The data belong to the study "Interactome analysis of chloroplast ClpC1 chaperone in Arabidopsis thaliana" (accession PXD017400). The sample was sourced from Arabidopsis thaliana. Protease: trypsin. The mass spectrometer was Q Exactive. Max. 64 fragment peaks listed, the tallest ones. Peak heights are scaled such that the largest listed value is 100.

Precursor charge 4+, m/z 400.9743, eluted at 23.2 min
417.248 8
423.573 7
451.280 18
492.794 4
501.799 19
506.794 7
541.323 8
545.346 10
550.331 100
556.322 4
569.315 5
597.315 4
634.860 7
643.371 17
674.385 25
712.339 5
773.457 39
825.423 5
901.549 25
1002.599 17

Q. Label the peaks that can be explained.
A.
417.248	y3
545.346	y4
674.385	y5
773.457	y6
901.549	y7
451.280	y7 2+
1002.599	y8
501.799	y8 2+
550.331	y9 2+
643.371	y10 2+
492.794	y8-H2O 2+
541.323	y9-H2O 2+
634.860	y10-NH3 2+

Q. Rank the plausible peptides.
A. VDTWPTKVEKLER [0.99]

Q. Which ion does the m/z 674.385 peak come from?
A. The ion y5 gives the peak at m/z 674.385; it corresponds to the last 5 residues (EKLER), charge 1+.

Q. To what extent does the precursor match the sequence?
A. The theoretical m/z is 400.9728, which gives an error of +3.8 ppm.